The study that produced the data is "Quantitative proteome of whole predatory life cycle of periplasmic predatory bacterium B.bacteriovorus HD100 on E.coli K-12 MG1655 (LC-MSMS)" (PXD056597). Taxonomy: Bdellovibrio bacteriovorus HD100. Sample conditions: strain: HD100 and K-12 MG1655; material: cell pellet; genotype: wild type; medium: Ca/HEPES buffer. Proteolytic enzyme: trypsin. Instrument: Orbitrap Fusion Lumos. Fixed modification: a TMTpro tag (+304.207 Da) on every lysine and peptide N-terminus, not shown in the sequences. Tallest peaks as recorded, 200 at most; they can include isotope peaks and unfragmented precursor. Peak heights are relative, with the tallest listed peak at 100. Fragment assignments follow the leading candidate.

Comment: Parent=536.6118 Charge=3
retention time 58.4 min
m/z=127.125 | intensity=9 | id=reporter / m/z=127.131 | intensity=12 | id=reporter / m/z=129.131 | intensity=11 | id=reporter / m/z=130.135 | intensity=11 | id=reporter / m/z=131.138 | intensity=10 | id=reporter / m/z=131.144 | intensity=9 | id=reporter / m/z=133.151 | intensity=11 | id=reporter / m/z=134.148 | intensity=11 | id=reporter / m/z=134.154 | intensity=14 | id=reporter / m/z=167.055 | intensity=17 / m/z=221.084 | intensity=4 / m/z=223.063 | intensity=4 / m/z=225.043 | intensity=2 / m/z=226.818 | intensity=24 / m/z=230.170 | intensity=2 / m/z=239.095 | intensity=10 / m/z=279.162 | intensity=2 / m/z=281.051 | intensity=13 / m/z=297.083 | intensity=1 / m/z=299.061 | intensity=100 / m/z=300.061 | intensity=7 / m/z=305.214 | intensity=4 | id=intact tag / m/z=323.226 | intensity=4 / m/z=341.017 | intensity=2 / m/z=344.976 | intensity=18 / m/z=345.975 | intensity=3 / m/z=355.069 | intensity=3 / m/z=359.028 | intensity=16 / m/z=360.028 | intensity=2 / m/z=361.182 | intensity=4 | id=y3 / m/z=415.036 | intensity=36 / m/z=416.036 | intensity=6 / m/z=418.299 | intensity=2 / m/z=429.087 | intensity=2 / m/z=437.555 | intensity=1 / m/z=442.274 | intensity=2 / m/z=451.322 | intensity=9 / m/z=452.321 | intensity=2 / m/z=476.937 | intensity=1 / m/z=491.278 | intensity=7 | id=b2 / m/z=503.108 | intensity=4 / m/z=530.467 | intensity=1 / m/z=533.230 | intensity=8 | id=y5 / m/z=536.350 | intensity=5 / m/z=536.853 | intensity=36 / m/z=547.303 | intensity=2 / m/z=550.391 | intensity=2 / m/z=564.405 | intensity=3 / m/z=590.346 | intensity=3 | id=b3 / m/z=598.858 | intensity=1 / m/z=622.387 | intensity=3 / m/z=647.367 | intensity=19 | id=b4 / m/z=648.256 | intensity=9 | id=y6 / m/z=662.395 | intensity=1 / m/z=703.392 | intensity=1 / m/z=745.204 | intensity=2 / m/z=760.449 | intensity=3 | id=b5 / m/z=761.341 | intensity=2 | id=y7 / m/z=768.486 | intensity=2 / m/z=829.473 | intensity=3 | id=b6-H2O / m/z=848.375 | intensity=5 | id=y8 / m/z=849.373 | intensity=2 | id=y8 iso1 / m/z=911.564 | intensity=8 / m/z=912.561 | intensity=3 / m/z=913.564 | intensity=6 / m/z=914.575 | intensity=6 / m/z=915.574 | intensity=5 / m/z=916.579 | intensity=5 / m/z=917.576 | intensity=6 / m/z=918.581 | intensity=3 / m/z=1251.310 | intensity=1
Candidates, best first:
1. ADVGISLDGDADR (0.99)
Modifications: only the fixed ones
Chemical formula: C60[13C]7H111N17[15N]2O26
Theoretical neutral mass: 1606.8123 Da
Precursor error: +0.8 ppm
Explained intensity: 29%
Bond coverage: 8 of 12
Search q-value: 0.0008
Protein's organism: Bdellovibrio bacteriovorus
Neutral mass: 1606.814 Da